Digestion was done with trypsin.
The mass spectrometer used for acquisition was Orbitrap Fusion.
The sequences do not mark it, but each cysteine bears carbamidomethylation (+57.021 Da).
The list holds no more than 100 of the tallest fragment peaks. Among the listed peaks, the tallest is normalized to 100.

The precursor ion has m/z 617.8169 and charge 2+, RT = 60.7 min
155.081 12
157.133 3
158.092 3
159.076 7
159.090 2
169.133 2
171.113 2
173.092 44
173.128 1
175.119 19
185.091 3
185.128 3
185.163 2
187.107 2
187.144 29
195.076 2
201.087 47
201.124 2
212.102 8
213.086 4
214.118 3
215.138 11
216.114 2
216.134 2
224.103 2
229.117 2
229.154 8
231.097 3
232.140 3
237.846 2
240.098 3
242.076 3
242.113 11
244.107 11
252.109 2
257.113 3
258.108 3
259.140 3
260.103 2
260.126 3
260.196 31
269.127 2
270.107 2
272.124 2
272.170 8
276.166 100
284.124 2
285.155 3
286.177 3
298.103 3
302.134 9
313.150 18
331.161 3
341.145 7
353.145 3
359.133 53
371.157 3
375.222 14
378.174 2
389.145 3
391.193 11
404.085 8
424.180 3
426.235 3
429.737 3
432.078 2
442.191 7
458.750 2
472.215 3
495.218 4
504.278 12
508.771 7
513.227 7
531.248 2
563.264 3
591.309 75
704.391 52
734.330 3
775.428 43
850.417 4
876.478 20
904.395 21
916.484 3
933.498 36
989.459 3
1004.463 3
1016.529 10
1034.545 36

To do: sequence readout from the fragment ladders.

Converting the precursor at m/z 617.8169 (2+) to neutral mass gives 1233.619 Da.

y ladder as read from the C-terminus, with water plus a proton (19.018) as the base:
y1 175.119: +156.101 = R
y2 276.166: +101.047 = T
y3 391.193: +115.027 = D
y4 504.278: +113.085 = L/I
y5 591.309: +87.031 = S
y6 704.391: +113.082 = L/I
y7 775.428: +71.037 = A
y8 876.478: +101.050 = T
y9 933.498: +57.020 = G
y10 1034.545: +101.047 = T
What remains between the final y ion and the whole peptide (MH+)? 200.08 = a gap (could be A + E, in either order)

Starting from a proton (1.007), the b series reads from the N-terminus:
b2 201.087: +200.080 = a gap (could be A + E, in either order)
b3 302.134: +101.047 = T

These singly charged ions give only part of the sequence: [200.080 Da]TGTALSLDTR. I and L are not distinguished.

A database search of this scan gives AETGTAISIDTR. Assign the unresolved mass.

Gap 200.080 -> AE (200.080)
The whole peptide comes to 1233.620 Da, against 1233.619 measured.

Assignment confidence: 0.99
Matched peaks: 157.133 (AI-CO internal), 158.092 (y1-NH3), 159.076 (TG internal), 173.092 (a2), 173.128 (IS-CO internal), 175.119 (y1), 185.128 (AI internal), 201.087 (b2), 201.124 (IS internal), 213.086 (ET-H2O internal), 229.117 (ID internal), 231.097 (ET internal), 242.113 (TGT-H2O internal), 259.140 (y2-NH3), 260.126 (TGT internal), 276.166 (y2), 284.124 (b3-H2O), 286.177 (TAI internal), 302.134 (b3), 331.161 (TGTA internal), 341.145 (b4-H2O), 391.193 (y3), 429.737 (y8-H2O²⁺), 442.191 (b5-H2O), 504.278 (y4), 508.771 (y10-H2O²⁺), 513.227 (b6-H2O), 591.309 (y5), 704.391 (y6), 775.428 (y7), 876.478 (y8), 933.498 (y9), 1016.529 (y10-H2O), 1034.545 (y10)